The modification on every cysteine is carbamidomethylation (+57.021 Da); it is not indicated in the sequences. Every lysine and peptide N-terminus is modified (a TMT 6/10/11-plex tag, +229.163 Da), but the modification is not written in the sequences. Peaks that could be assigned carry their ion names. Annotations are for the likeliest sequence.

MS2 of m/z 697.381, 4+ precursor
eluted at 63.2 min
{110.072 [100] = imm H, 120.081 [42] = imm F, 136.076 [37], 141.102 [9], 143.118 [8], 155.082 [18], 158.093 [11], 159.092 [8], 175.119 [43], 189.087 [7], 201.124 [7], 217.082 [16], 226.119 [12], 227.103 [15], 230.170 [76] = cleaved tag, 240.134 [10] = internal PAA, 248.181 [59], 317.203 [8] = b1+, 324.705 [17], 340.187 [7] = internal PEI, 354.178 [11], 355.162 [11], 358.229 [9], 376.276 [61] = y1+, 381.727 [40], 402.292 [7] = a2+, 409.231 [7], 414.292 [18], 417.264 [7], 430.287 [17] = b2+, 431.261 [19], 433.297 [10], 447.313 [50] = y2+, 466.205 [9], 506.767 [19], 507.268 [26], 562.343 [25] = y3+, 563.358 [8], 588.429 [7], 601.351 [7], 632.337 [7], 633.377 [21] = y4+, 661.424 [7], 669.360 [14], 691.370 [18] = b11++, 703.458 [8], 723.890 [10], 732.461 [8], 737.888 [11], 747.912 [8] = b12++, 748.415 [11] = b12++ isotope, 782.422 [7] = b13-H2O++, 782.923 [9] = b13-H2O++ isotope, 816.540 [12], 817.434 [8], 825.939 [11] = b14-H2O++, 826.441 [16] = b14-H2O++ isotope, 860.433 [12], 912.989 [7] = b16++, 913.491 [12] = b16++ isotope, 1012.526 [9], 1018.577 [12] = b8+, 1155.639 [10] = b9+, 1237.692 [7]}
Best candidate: SIPAATFTHPEISSVGLSEADAK
Reliability: 0.99
Formula: C118[13C]8H202N28[15N]2O40; Calculated mass: 2785.4904 Da; Intensity explained: 48%; Order taken from the database: P3-T8, P10-E11, S13-G16, L17-E19

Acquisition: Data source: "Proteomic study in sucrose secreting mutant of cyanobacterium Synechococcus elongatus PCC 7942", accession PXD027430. Derived from Synechococcus elongatus PCC 7942 = FACHB-805. Peptides were produced with trypsin as the protease. Analysis was carried out on Q Exactive HF.